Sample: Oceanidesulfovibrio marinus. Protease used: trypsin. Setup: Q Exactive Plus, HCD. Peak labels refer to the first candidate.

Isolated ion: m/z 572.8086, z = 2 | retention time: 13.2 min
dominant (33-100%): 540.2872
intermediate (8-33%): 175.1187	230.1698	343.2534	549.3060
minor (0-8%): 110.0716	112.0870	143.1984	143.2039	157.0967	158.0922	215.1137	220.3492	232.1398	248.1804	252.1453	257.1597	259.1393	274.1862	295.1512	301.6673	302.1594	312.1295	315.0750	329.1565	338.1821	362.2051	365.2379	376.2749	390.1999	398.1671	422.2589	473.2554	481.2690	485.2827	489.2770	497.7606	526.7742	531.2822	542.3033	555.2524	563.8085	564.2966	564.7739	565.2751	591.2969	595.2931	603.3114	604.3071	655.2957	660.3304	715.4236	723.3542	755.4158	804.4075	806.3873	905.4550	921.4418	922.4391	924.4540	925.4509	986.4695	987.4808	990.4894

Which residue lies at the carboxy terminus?
Arginine [R].

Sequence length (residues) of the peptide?
8 amino acid residues.

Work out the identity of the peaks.
mz,ion
175.1187,y1 +R
232.1398,y2 +G
542.3033,y5 +PVN
755.4158,y7 +VN
390.1999,b1 +(tmt)-C(cam)
603.3114,b3 +VN
158.0922,y1-NH3
215.1137,y2-NH3
329.1565,y3-NH3
362.2051,a1
564.2966,precursor-NH3++
112.0870,imm(R-NH3)
230.1698,tag ion

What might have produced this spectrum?
(tmt)-C(cam)VNPVNGR (prob. 99%)

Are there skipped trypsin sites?
Count: 0.

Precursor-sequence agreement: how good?
Theoretical m/z 572.8084; mass error +0.4 ppm.